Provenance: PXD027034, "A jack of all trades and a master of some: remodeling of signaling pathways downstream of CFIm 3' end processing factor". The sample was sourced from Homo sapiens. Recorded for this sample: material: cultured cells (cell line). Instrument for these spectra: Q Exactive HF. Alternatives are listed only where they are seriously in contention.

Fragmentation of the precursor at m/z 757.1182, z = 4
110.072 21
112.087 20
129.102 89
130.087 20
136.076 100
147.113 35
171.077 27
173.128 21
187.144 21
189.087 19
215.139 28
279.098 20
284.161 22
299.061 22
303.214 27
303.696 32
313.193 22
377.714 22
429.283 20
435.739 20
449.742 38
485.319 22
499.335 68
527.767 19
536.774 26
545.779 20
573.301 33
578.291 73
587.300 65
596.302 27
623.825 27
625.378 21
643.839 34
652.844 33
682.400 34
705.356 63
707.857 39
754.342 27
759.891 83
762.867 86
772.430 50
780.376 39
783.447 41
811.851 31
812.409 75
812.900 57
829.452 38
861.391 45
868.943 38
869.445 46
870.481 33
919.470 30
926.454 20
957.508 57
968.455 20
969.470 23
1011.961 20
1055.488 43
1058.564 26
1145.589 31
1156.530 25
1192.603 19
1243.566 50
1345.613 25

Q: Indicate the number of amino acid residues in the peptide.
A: Residue count: 29.

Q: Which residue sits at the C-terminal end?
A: Lysine (K).

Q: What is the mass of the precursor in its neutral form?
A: 3024.444 Da [(m/z − 1.00728) × 4].

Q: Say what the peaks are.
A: {"y1": 147.113, "y2": 303.214, "y4": 499.335, "y7": 780.376, "y9": 968.455, "y10": 1055.488, "y11": 1156.530, "y12": 1243.566, "y14²⁺": 754.342, "y15²⁺": 811.851, "y16²⁺": 861.391, "b4": 485.319, "b7": 772.430, "b8": 829.452, "b11²⁺": 545.779, "b12²⁺": 596.302, "b13²⁺": 652.844, "b15²⁺": 759.891, "y1-H2O": 129.102, "y1-NH3": 130.087, "y7-H3PO4": 682.400, "y8-H3PO4": 783.447, "y9-H3PO4": 870.481, "y9-H3PO4²⁺": 435.739, "y10-H3PO4": 957.508, "y11-H3PO4": 1058.564, "y12-H3PO4": 1145.589, "y12-H3PO4²⁺": 573.301, "y13-H3PO4²⁺": 623.825, "y15-H3PO4²⁺": 762.867, "y17-H3PO4²⁺": 868.943, "y18-H3PO4²⁺": 919.470, "b6-H2O": 625.378, "b6-H2O²⁺": 313.193, "b7-H2O²⁺": 377.714, "b9-H2O²⁺": 449.742, "b11-H2O²⁺": 536.774, "b12-H2O²⁺": 587.300, "b13-H2O²⁺": 643.839, "b18-H2O²⁺": 926.454, "internal ST-H2O": 171.077, "internal TL-CO": 187.144, "internal ST": 189.087, "internal TL": 215.139, "internal DY": 279.098, "Imm-R-NH3": 112.087, "Imm-Y": 136.076, "y17-H3PO4²⁺ 13C": 869.445, "y9 13C": 969.470}

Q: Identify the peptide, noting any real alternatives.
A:
- RKVTGTEGSSSTLVDYTSTSSTGGS(ph)PVRK (very strong)

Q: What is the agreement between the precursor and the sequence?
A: By calculation the m/z is 757.1173, which means an error of +1.2 ppm.